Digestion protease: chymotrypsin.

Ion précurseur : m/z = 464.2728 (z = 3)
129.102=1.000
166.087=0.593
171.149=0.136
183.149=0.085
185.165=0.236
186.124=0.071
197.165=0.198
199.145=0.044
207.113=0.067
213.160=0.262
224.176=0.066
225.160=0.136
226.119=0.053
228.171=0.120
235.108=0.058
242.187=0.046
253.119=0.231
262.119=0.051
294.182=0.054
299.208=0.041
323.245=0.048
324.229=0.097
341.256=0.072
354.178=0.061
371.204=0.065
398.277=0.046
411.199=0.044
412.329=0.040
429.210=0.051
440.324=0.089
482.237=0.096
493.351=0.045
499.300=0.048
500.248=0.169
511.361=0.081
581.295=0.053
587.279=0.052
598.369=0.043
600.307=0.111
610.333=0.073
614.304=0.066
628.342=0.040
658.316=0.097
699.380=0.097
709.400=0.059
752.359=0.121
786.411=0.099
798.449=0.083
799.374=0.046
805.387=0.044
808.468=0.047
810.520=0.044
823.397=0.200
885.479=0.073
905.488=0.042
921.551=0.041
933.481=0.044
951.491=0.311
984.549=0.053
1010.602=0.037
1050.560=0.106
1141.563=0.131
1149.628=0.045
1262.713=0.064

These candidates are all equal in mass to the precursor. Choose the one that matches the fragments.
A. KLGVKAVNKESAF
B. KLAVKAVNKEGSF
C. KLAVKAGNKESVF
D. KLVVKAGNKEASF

D, namely KLVVKAGNKEASF. A count of matched b and y ions gives 8 for A, 5 for B, 4 for C and 13 for D.

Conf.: high, 99%
Peak labels: 166.087 [y1], 253.119 [y2], 581.295 [y5], 752.359 [y7], 823.397 [y8], 951.491 [y9], 1050.560 [y10], 1149.628 [y11], 1262.713 [y12], 242.187 [b2], 341.256 [b3], 440.324 [b4], 810.520 [b8], 235.108 [y2-H2O], 805.387 [y8-H2O], 933.481 [y9-H2O], 224.176 [b2-H2O], 225.160 [b2-NH3], 323.245 [b3-H2O], 324.229 [b3-NH3], 412.329 [a4], 299.208 [int. VKA], 371.204 [int. KAGN], 398.277 [int. VVKA], 429.210 [int. GNKE]